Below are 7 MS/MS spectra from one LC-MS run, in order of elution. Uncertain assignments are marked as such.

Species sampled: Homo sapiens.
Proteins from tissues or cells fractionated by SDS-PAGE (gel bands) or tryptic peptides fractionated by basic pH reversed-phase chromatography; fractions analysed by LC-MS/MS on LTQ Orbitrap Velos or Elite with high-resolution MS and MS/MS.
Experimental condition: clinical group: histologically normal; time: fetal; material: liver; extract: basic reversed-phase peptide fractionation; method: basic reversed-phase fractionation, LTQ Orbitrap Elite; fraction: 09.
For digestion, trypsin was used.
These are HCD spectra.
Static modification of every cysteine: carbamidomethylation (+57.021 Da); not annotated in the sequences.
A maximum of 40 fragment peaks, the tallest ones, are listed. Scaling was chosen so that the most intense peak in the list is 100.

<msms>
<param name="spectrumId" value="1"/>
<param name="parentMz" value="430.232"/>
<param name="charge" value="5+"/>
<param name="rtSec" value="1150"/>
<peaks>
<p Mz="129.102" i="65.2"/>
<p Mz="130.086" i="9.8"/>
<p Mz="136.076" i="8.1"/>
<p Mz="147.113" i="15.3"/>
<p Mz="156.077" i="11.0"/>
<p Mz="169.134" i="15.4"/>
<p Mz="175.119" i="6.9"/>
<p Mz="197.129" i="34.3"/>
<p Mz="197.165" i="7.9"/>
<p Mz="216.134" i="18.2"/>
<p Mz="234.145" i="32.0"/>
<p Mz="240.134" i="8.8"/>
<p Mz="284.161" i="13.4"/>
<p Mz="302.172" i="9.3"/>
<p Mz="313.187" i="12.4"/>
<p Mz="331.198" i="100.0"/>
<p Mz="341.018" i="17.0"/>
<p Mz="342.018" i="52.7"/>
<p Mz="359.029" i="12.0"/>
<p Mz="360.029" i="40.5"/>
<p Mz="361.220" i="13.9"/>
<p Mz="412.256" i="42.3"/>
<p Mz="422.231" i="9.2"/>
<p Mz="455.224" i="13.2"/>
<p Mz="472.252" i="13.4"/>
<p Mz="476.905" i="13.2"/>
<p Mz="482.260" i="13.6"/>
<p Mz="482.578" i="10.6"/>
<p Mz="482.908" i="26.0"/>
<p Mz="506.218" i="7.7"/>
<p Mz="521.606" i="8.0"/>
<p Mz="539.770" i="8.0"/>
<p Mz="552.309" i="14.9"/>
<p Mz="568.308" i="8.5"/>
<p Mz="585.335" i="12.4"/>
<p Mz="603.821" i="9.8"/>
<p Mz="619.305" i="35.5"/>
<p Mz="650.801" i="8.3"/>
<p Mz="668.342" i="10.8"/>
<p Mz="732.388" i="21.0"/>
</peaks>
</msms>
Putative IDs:
1) KQSQLVQEKDHLRGEHSK (prob. 90%)
Mods: none; Protein: Alpha-taxilin (TXLNA, P40222); Taxon: Homo sapiens
Interpreted peaks: {"y1-H2O": 129.102, "y1-NH3": 130.086, "y1": 147.113, "y2-H2O": 216.134, "y2": 234.145, "b2-NH3": 240.134, "b4-NH3": 455.224, "b4": 472.252, "y8(2+)": 482.260, "y13(3+)": 521.606, "y9(2+)": 539.770, "b5-NH3": 568.308, "b5": 585.335, "y10(2+)": 603.821, "y11(2+)": 668.342}

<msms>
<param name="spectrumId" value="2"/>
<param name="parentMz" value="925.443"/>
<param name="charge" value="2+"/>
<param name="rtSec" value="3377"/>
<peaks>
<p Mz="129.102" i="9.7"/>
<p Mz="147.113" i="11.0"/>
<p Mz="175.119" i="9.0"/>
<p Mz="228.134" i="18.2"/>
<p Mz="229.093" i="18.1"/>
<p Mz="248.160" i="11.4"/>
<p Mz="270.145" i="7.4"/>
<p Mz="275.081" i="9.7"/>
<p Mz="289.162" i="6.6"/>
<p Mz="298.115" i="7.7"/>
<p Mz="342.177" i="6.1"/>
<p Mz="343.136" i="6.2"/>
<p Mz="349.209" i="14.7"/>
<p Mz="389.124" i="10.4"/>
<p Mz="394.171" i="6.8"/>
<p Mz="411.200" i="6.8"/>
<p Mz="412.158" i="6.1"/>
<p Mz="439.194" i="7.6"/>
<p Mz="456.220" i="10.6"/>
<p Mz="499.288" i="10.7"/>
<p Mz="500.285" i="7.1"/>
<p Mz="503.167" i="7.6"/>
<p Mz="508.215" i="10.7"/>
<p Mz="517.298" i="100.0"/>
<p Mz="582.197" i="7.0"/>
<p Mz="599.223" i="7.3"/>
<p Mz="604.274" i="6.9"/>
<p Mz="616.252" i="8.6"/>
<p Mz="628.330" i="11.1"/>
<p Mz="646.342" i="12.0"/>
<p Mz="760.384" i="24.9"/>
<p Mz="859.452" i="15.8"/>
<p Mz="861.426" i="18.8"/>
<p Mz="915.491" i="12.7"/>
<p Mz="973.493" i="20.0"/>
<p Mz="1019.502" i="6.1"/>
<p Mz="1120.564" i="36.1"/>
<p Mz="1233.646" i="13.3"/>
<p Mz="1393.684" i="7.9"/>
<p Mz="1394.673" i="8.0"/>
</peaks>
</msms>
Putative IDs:
1) INNNCIFNVNEPATTK via the M+1 peak (prob. 90%)
Mods: only the fixed ones; Protein: Dihydroxyacetone phosphate acyltransferase (GNPAT, O15228); Taxon: Homo sapiens
Interpreted peaks: {"y1-H2O": 129.102, "y1": 147.113, "b2": 228.134, "int(NN)": 229.093, "y2": 248.160, "int(PAT)": 270.145, "int(NC)": 275.081, "b3": 342.177, "int(NNN)": 343.136, "y3": 349.209, "int(NNC)": 389.124, "b4-NH3": 439.194, "b4": 456.220, "y5-H2O": 499.288, "int(NNNC)": 503.167, "y5": 517.298, "b5-NH3": 599.223, "b5": 616.252, "y6-H2O": 628.330, "y6": 646.342, "y7": 760.384, "y8": 859.452, "y9": 973.493, "y10": 1120.564, "y11": 1233.646, "y12": 1393.684}

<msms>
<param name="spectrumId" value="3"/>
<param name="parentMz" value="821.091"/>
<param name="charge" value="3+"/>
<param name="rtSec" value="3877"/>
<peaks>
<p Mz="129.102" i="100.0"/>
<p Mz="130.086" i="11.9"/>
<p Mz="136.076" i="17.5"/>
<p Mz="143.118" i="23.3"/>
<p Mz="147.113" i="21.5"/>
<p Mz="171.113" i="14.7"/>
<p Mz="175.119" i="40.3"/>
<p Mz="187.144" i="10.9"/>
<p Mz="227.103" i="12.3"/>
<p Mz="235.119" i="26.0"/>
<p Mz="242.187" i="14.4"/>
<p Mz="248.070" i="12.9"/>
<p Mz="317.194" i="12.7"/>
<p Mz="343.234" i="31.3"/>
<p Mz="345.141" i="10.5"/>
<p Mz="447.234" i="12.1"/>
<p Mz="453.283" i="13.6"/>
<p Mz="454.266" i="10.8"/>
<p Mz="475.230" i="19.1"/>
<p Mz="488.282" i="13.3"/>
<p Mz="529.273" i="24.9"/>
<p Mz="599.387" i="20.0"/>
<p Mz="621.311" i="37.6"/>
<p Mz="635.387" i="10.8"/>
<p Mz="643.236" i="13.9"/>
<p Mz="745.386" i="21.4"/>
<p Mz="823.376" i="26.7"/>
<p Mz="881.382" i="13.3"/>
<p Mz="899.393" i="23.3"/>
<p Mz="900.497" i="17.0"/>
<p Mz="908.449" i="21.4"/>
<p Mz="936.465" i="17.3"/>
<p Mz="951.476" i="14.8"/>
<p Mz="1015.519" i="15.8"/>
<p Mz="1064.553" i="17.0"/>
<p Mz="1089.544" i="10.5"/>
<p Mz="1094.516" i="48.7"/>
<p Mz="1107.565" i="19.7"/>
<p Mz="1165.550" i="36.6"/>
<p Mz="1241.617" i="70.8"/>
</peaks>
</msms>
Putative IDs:
1) (+43.01)-IKPHLMSQELPEDWDKQPVK (prob. 90%)
Mods: carbamylation on the N-terminus; Protein: Protein disulfide-isomerase (P4HB, P07237); Taxon: Homo sapiens
Interpreted peaks: {"a1": 129.102, "y1-NH3": 130.086, "y1": 147.113, "int(PE)": 227.103, "int(PH)": 235.119, "y3": 343.234, "int(SQE)": 345.141, "y4-H2O": 453.283, "y4-NH3": 454.266, "y5": 599.387, "y10(2+)": 621.311, "int(PEDWD)": 643.236, "y7": 900.497, "y8": 1015.519, "b9-H2O": 1089.544, "b9": 1107.565, "y10": 1241.617}

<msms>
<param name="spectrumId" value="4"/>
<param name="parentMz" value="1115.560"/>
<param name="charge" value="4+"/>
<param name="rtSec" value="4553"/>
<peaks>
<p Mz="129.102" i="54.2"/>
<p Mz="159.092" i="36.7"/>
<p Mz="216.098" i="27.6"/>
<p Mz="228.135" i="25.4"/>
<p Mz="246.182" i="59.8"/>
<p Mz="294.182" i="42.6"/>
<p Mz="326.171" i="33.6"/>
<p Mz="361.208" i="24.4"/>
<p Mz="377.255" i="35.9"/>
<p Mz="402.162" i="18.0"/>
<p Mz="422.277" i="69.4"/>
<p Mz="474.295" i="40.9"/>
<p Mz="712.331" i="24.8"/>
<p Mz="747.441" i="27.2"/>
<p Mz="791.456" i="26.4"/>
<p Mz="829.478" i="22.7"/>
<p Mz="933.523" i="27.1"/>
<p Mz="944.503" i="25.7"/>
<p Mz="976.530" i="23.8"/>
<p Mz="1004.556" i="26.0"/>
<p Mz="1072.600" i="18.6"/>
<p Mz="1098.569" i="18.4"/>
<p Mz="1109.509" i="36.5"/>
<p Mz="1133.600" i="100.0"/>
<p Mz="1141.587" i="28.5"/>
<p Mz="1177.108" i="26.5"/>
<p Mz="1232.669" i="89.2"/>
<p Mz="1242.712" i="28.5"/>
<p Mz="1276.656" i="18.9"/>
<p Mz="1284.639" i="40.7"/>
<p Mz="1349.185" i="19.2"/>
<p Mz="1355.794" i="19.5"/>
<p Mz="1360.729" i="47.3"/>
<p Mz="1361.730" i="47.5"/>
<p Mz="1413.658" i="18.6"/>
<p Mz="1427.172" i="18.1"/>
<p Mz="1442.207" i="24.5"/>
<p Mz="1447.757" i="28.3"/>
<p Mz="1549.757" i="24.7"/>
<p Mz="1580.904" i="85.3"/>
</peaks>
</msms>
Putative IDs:
1) KPPVPLDWAEVQSQGEETNASDQQNEPQLGLKDQQVLDVK via the M+1 peak (prob. 90%)
Mods: none; Protein: SUMO-activating enzyme subunit 2 (UBA2, Q9UBT2); Taxon: Homo sapiens
Interpreted peaks: {"y1-H2O": 129.102, "imm(W)": 159.092, "int(QS)": 216.098, "int(VQ)": 228.135, "y2": 246.182, "int(PPV)": 294.182, "int(PLD)": 326.171, "y3": 361.208, "int(SQGE)": 402.162, "b4": 422.277, "y4": 474.295, "int(PLDWAE)": 712.331, "b7": 747.441, "y7": 829.478, "b8": 933.523, "y8": 944.503, "y17(2+)": 976.530, "b9": 1004.556, "y9": 1072.600, "b10": 1133.600, "y20(2+)": 1141.587, "y21(2+)": 1177.108, "b11": 1232.669, "y11": 1242.712, "y23(2+)": 1284.639, "y24(2+)": 1349.185, "y12": 1355.794, "b12": 1360.729, "b12+i": 1361.730, "y26(2+)": 1442.207, "b13": 1447.757, "y28(2+)": 1549.757, "y14": 1580.904}

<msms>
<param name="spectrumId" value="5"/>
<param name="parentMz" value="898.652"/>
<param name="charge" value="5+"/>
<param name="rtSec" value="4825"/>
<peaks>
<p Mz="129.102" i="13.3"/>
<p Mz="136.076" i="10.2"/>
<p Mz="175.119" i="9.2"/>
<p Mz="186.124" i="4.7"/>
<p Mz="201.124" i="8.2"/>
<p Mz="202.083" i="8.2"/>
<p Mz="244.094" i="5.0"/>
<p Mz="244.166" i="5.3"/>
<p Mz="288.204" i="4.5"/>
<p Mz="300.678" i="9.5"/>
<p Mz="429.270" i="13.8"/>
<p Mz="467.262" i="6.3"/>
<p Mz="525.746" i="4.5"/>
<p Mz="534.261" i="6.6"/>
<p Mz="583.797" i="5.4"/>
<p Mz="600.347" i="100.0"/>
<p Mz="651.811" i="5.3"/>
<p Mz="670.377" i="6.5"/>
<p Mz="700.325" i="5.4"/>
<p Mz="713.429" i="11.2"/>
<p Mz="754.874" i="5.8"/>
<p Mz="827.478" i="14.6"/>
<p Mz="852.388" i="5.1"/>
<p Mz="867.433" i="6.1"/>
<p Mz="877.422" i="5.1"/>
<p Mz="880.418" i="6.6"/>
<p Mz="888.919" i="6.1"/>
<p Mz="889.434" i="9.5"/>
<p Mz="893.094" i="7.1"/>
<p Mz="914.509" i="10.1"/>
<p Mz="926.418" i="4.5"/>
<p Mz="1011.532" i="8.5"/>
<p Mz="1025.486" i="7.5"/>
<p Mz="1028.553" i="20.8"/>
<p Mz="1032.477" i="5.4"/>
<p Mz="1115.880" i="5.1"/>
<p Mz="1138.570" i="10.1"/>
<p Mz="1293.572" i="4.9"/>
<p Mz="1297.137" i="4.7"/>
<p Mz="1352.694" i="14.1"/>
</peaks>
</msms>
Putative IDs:
1) QKQVKDNENVVNEYSSELEKHQLYIDETVNSNIPTNLR via the M+1 peak (prob. 55%)
Interpreted peaks: {"imm(Y)": 136.076, "y1": 175.119, "int(TV)": 201.124, "int(NS)": 202.083, "int(NE)": 244.094, "y2": 288.204, "y5(2+)": 300.678, "b4-NH3": 467.262, "b9-NH3(2+)": 534.261, "b10-NH3(2+)": 583.797, "y5": 600.347, "y6": 713.429, "b13-NH3(2+)": 754.874, "y7": 827.478, "y8": 914.509, "y9-NH3": 1011.532, "y9": 1028.553}

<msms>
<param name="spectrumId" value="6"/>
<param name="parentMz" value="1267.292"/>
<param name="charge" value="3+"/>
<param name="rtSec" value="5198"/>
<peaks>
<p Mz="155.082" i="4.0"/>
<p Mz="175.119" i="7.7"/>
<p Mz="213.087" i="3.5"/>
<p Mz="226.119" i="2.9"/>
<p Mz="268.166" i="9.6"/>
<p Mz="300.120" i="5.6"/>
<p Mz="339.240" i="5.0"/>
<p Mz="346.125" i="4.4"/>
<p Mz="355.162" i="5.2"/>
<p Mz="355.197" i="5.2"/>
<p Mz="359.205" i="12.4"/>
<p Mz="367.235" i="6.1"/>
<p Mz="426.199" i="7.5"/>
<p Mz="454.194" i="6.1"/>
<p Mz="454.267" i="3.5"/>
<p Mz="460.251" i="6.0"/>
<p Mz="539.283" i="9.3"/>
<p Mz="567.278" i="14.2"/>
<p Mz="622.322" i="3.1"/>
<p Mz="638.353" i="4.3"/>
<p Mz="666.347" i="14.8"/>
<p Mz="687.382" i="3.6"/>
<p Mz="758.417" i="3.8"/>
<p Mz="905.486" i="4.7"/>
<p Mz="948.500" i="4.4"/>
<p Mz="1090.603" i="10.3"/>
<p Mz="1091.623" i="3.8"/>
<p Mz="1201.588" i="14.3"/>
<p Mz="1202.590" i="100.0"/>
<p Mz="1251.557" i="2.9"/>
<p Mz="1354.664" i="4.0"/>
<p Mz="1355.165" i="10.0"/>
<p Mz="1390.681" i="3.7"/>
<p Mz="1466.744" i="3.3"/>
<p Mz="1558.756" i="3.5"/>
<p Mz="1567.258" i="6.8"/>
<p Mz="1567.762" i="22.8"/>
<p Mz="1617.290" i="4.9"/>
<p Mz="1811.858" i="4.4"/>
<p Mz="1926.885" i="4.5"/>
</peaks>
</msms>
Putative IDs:
1) SPDPGIVPQEAPVGN(+0.98)SLSELSEENFDGKFANLTPSR (prob. 40%)
2) SPDPGIVPQEAPVGNSLSELSEENFDGKFANLTPSR via the M+1 peak (prob. 40%)
3) SPDPGIVPQ(+0.98)EAPVGNSLSELSEENFDGKFANLTPSR (prob. 5%)
Protein: Protein transport protein Sec16A (SEC16A, O15027); Taxon: Homo sapiens
Interpreted peaks (best match): {"y1": 175.119, "int(PGI)": 268.166, "b3": 300.120, "int(SEE)": 346.125, "int(PQE)": 355.162, "y3": 359.205, "int(PGIV)": 367.235, "a5": 426.199, "b5": 454.194, "y4": 460.251, "a6": 539.283, "b6": 567.278, "int(PQEAPV)": 622.322, "a7": 638.353, "b7": 666.347, "y6": 687.382, "y7": 758.417, "y8": 905.486, "y10": 1090.603, "y25(2+)": 1355.165, "y26(2+)": 1390.681, "y13": 1466.744, "y29-H2O(2+)": 1558.756, "y29(2+)": 1567.762, "y30(2+)": 1617.290, "y16": 1811.858}

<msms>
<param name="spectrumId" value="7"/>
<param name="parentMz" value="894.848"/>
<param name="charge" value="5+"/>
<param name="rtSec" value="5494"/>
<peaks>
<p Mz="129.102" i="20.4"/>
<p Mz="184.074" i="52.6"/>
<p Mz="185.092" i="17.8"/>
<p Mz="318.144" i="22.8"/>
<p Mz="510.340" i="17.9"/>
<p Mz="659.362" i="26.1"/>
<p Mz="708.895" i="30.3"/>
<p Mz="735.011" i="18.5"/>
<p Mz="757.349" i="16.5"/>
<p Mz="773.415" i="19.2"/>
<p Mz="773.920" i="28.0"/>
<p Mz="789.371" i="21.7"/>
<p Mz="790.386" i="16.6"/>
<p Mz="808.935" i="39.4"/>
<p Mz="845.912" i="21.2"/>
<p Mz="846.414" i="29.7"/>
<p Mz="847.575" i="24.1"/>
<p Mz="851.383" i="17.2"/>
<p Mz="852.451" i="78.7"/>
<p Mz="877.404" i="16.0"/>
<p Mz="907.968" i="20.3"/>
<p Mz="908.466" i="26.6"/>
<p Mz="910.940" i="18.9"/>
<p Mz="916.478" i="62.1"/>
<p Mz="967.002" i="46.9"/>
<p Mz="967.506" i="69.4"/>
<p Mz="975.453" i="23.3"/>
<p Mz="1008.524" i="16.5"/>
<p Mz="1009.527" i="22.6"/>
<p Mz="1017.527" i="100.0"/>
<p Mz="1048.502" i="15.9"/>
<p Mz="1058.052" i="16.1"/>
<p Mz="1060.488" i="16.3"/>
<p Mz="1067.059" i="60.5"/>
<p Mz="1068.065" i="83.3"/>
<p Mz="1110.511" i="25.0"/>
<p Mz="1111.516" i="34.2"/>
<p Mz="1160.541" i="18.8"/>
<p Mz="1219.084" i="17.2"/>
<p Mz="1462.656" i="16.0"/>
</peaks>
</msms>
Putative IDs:
1) NREELDKYWSQQIEESTTVVTTQSAEVGAAETTLTELRR via the M+1 peak (prob. 90%)
Mods: none; Protein: Keratin, type I cytoskeletal 18 (KRT18, P05783); Taxon: Homo sapiens
Interpreted peaks: {"y12(2+)": 659.362, "y13(2+)": 708.895, "b6": 757.349, "y14(2+)": 773.415, "y14(2+)+i": 773.920, "b12(2+)": 789.371, "y15(2+)": 808.935, "b13(2+)": 845.912, "b21(3+)": 846.414, "y16(2+)": 852.451, "y17-NH3(2+)": 907.968, "y17-NH3(2+)+i": 908.466, "y17(2+)": 916.478, "y18(2+)": 967.002, "y18(2+)+i": 967.506, "y19-H2O(2+)": 1008.524, "y19(2+)": 1017.527, "b8": 1048.502, "y20-H2O(2+)": 1058.052, "b17-NH3(2+)": 1060.488, "y20(2+)": 1067.059, "b18-H2O(2+)": 1110.511, "b19-NH3(2+)": 1160.541}